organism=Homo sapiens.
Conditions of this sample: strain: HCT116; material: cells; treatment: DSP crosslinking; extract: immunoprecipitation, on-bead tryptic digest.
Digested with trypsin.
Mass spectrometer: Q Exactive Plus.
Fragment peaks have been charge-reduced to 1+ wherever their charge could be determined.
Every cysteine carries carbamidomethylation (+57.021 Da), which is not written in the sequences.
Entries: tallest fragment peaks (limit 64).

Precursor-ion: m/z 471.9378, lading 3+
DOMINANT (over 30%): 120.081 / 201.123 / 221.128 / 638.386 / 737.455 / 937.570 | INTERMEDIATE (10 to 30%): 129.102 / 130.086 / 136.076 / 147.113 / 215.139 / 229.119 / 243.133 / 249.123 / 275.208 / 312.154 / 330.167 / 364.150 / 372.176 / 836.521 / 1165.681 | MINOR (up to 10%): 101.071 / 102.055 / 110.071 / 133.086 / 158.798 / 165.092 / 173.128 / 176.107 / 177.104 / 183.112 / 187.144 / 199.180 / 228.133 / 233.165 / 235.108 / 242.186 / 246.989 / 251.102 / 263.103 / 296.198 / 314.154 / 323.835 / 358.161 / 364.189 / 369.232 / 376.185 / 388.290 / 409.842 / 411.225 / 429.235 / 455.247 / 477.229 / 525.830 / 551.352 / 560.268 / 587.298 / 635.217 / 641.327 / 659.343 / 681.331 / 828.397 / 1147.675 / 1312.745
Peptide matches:
1. TFDLTVVSYLKK	99%
Modified residues: none
Cleavages seen: 11 of 11
Source protein: Intermembrane lipid transfer protein VPS13C (VPS13C, Q709C8)
Location: 950-961
Organism: Homo sapiens
Residues the ladder does not order: none
Matched peaks: 221.13 a2, 737.46 y6, 638.39 y5, 201.12 internal-TV, 937.57 y8, 120.08 imm(F), 1165.68 y10, 129.10 y1-H2O, 229.12 internal-DL, 836.52 y7, 312.15 internal-DLT-H2O, 330.17 internal-DLT, 249.12 b2, 364.15 b3, 275.21 y2, 130.09 y1-NH3, 215.14 internal-LT, 136.08 imm(Y), 147.11 y1, 1312.75 y11, 263.10 internal-FD, 560.27 b5-H2O, 173.13 internal-TV-CO, 251.10 internal-SY, 369.23 y6++, 551.35 y4, 1147.68 y10-H2O, 388.29 y3, 187.14 internal-LT-CO, 183.11 internal-TV-H2O, 525.83 y9++, 659.34 b6-H2O, 235.11 internal-FD-CO, 242.19 internal-LK, 429.24 internal-DLTV, 376.19 internal-FDL, 364.19 internal-SYL, 477.23 b4